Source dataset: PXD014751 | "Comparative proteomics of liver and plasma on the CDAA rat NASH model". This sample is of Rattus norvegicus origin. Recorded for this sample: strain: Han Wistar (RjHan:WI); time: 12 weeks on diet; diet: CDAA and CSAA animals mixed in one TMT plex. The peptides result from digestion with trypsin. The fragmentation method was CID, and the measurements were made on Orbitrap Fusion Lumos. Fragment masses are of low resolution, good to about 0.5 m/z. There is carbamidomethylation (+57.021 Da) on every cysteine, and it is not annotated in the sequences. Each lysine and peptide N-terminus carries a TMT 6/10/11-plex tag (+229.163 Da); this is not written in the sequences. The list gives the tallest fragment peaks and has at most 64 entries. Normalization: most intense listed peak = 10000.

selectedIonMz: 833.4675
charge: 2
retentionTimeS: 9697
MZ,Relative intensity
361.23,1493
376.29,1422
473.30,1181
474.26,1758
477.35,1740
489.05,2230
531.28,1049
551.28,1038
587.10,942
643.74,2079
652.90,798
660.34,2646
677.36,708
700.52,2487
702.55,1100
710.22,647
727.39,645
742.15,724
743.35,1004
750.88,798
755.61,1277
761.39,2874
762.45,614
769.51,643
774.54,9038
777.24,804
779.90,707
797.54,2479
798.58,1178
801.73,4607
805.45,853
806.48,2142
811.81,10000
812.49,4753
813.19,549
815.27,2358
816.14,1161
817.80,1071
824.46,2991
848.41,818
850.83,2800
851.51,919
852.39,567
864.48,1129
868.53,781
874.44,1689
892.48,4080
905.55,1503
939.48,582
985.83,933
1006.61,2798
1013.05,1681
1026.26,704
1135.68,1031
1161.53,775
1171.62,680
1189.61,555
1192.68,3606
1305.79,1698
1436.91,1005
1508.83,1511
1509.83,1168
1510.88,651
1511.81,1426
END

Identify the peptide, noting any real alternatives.
MLGETMPSITK (99%)

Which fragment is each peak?
774.54  y5
892.48  b6
1192.68  y9
824.46  precursor-H2O²⁺
761.39  b5
1006.61  y7
660.34  b4
474.26  b2
477.35  y2
1305.79  y10
874.44  b6-H2O
905.55  y6
361.23  b1
376.29  y1
864.48  a6
531.28  b3
1135.68  y8
743.35  b5-H2O
677.36  y4
1171.62  b9-H2O
762.45  b5 isotope
1189.61  b9

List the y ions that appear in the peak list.
y1, y2, y4, y5, y6, y7, y8, y9 and y10.